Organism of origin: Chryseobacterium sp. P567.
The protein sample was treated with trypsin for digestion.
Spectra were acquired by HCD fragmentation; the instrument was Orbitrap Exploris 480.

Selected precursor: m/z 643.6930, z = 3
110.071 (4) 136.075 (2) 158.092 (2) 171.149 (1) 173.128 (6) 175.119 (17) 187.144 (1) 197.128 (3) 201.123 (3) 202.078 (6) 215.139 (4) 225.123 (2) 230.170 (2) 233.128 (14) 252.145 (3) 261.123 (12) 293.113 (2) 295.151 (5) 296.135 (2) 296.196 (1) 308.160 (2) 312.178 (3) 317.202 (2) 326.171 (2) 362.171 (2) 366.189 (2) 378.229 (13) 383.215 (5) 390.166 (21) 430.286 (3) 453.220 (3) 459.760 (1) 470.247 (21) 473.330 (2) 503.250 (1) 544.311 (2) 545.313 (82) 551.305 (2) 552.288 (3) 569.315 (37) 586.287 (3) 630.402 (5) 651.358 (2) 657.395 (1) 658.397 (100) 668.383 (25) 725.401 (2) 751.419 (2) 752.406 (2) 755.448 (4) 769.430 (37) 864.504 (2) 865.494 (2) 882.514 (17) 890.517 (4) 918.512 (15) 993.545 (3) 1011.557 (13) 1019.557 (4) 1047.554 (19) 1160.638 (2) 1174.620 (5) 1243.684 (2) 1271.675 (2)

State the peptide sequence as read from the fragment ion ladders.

Precursor m/z 643.6930 at 3+ works out to 1928.057 Da neutral mass.

y series | from C-terminus | start H2O + H+ (19.018):
y1 175.119: +156.101 = R
y2 312.178: +137.059 = H
y3 383.215: +71.037 = A
y4 470.247: +87.032 = S
y5 569.315: +99.068 = V
y6 668.383: +99.068 = V
y7 769.430: +101.047 = T
y8 882.514: +113.084 = L/I
y9 1011.557: +129.043 = E
y10 1174.620: +163.063 = Y
y11 1271.675: +97.055 = P
The whole peptide (MH+) lies 657.39 above the last y ion, matching residues left unassigned

b series, read from the N-terminus, starting from a proton (1.007):
b1 317.202: +316.195 = S with the terminal +229.16
b2 430.286: +113.084 = L/I
b3 545.313: +115.027 = D
b4 658.397: +113.084 = L/I
b5 755.448: +97.051 = P
b6 918.512: +163.064 = Y
b7 1047.554: +129.042 = E
b8 1160.638: +113.084 = L/I

This spectrum was matched to (tmt)-SLDIPYELTVVSAHR, which has a computed mass of 1928.057 Da. Note that the steps do not separate L from I.

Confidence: very strong, 99%
Assigned peaks: {"imm H": 110.071, "imm Y": 136.075, "y1-NH3": 158.092, "TV-CO internal": 173.128, "y1": 175.119, "LT-CO internal": 187.144, "LT-H2O internal": 197.128, "TV internal": 201.123, "LT internal": 215.139, "tag ion": 230.170, "PY-CO internal": 233.128, "PY internal": 261.123, "YE internal": 293.113, "y2-NH3": 295.151, "SAH internal": 296.135, "y2": 312.178, "b1": 317.202, "DIP internal": 326.171, "y3-NH3": 366.189, "y3": 383.215, "PYE internal": 390.166, "b2": 430.286, "y4-NH3": 453.220, "y4": 470.247, "IPYE internal": 503.250, "b3": 545.313, "y5-H2O": 551.305, "y5-NH3": 552.288, "y5": 569.315, "a4": 630.402, "y6-NH3": 651.358, "b4": 658.397, "y6": 668.383, "y7-H2O": 751.419, "y7-NH3": 752.406, "b5": 755.448, "y7": 769.430, "y8-H2O": 864.504, "y8-NH3": 865.494, "y8": 882.514, "a6": 890.517, "b6": 918.512, "y9-H2O": 993.545, "y9": 1011.557, "a7": 1019.557, "b7": 1047.554, "b8": 1160.638, "y10": 1174.620, "b9-H2O": 1243.684, "y11": 1271.675}